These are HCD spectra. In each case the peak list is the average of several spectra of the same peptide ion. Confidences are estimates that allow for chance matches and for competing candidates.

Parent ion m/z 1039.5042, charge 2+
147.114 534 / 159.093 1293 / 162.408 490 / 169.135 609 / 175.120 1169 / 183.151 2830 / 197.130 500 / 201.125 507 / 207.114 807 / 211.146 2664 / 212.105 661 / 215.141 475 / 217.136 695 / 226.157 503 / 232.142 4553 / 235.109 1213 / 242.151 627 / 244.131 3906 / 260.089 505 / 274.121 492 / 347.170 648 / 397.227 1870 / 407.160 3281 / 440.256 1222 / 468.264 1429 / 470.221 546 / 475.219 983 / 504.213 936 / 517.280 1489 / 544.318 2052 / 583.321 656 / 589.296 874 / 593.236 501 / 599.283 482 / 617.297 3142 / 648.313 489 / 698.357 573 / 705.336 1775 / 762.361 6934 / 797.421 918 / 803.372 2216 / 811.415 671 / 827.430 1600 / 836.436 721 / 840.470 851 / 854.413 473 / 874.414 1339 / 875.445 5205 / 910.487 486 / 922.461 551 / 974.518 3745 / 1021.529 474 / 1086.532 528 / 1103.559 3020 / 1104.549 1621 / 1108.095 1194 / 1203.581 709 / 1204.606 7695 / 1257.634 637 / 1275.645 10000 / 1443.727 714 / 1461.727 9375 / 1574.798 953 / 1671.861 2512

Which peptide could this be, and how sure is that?
1. FSGDPIWATEVIGGMGLDGR 99%

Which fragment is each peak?
175.12 -> y1, 232.14 -> y2, 347.17 -> y3, 517.28 -> y5, 648.31 -> y6, 705.34 -> y7, 762.36 -> y8, 875.45 -> y9, 974.52 -> y10, 1103.56 -> y11, 1204.61 -> y12, 1275.65 -> y13, 1461.73 -> y14, 1574.80 -> y15, 1671.86 -> y16, 836.44 -> y16++, 922.46 -> y18++, 235.11 -> b2, 407.16 -> b4, 504.21 -> b5, 617.30 -> b6, 803.37 -> b7, 874.41 -> b8, 1203.58 -> b11, 1257.63 -> y13-H2O, 1443.73 -> y14-H2O, 827.43 -> y16-H2O++, 274.12 -> b3-H2O, 599.28 -> b6-H2O, 207.11 -> a2, 589.30 -> a6, 183.15 -> int PI-CO, 211.15 -> int PI, 260.09 -> int SGD, 397.23 -> int PIW, 468.26 -> int PIWA, 698.36 -> int PIWATE, 159.09 -> imm. W, 1104.55 -> y11 isotope

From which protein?
PFL-like enzyme TdcE (tdcE, P42632), residues 332 to 351.

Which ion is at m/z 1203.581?
The ion observed at m/z 1203.581 is b11. It represents the first 11 residues (FSGDPIWATEV), charge 1+.